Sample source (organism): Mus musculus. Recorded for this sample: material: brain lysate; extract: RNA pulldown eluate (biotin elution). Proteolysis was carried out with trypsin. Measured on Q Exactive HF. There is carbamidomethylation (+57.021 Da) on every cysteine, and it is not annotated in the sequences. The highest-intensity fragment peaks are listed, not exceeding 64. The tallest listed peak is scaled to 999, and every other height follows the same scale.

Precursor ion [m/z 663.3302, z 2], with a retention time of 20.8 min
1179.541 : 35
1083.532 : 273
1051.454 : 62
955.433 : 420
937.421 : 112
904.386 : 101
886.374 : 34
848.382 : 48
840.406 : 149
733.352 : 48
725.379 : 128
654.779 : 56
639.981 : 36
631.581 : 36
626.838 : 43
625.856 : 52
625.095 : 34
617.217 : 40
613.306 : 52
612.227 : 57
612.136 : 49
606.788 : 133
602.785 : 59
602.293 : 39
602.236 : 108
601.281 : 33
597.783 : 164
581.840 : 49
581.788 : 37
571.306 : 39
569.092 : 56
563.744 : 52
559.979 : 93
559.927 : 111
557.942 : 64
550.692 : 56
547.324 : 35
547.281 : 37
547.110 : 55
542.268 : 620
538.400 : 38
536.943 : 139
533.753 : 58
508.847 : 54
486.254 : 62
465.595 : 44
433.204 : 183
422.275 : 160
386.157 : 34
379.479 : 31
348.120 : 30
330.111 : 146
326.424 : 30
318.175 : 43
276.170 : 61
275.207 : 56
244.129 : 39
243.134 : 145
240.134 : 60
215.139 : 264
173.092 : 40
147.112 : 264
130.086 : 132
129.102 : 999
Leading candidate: LEKDDSTDFKK (confidence 0.99)
Chemical formula: C57H92N14O22
Bonds covered: 8 of 10
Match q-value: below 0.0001
Neutral mass: 1324.646 Da
Assigned peaks:
y1-H2O	129.102
y1-NH3	130.086
y1	147.112
a2	215.139
b2	243.134
internal KD	244.129
y2	275.207
internal FK	276.170
y3	422.275
b4	486.254
y9-NH3²⁺	533.753
y9²⁺	542.268
y10-H2O²⁺	597.783
b5	601.281
y10²⁺	606.788
y6	725.379
y7	840.406
b8-H2O	886.374
b8	904.386
y8-H2O	937.421
y8	955.433
b9	1051.454
y9	1083.532
b10	1179.541